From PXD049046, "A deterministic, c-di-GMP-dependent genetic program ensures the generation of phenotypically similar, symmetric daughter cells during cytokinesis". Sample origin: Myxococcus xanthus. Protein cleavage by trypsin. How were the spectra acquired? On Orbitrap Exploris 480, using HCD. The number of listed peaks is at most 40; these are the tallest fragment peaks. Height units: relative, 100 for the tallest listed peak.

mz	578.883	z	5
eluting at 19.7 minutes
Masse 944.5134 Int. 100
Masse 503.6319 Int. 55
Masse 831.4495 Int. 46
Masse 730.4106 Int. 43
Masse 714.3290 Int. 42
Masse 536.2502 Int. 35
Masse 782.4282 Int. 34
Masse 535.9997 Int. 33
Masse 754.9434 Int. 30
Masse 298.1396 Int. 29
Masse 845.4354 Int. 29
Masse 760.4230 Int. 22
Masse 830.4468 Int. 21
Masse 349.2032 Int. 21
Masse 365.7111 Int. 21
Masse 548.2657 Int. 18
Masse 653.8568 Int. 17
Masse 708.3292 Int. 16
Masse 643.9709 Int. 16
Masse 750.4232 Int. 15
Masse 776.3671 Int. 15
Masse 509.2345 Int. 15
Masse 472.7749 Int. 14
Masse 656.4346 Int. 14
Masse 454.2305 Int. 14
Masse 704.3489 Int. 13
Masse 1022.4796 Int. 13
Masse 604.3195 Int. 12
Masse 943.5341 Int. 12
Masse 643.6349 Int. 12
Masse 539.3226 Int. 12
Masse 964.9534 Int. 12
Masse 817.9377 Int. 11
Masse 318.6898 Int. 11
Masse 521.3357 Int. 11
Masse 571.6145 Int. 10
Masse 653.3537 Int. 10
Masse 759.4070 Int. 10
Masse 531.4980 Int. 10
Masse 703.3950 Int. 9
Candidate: LKPEAPNPDTDAYAHESELDAHLQTK - 90%
PTMs: none
Formula: C125H192N34O45
Intensity explained: 27%
Source protein: NADH-quinone oxidoreductase subunit D (nuoD, Q1D8S7)
Precursor neutral mass: 2889.379 Da
Specificity: one end was not made by the enzyme
Peak labels:
349.20 y6++
704.35 y12++
571.61 y15+++
964.95 y17++
643.63 y17+++
1022.48 y18++
714.33 y19+++
539.32 b5
318.69 b6++
750.42 b7
830.45 b8-NH3
298.14 int PEA
509.23 int PEAPN
643.97 y17+++ 13C